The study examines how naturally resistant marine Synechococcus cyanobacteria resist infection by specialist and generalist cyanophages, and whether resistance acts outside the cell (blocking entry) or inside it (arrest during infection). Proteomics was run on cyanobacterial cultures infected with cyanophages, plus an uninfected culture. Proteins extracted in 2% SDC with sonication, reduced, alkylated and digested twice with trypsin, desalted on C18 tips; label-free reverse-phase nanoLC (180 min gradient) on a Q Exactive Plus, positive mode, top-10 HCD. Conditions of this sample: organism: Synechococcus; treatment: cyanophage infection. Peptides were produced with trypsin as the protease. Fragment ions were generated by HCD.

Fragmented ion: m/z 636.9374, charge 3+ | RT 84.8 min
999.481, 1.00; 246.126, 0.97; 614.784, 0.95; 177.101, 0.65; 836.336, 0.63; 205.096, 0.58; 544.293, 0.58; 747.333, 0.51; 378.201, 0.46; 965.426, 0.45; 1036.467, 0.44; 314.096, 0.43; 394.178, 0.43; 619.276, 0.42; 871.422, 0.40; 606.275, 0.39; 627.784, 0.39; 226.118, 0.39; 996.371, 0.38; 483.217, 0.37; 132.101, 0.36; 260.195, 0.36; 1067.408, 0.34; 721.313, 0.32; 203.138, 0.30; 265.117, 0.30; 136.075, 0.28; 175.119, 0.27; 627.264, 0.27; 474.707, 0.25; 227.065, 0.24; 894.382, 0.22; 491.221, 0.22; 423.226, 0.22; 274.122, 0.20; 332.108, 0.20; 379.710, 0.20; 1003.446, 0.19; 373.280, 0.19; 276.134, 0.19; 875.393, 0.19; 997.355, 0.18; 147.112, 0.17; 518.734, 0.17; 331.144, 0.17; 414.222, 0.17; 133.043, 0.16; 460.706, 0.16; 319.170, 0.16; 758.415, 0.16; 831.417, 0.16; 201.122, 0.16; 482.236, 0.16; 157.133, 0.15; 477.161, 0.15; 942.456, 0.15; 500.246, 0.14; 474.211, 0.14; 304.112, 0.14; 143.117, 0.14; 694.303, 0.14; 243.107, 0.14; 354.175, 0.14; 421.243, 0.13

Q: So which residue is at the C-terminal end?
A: Arginine (R).

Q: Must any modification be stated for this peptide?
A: Yes. To report: acetylation on the N-terminus.

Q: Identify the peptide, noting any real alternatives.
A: (ac)-SDSYGEPQQQGAQGDGSR (prob. 0.99)

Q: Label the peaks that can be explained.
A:
136.075,Y immonium
175.119,y1
227.065,b2-H2O
304.112,a3
314.096,b3-H2O
319.170,y3
332.108,b3
354.175,internal-PQQ
477.161,b4-H2O
482.236,internal-PQQQ
483.217,internal-EPQQ
491.221,y5
606.275,y12-NH3^2
614.784,y12^2
619.276,y6
747.333,y8
875.393,y9
1003.446,y10
Further peaks fit a co-eluting peptide: C(cam)IGATTLDEHR (2+), giving b2 274.122, b3 331.144, y7 871.422, y8 942.456, y9 999.481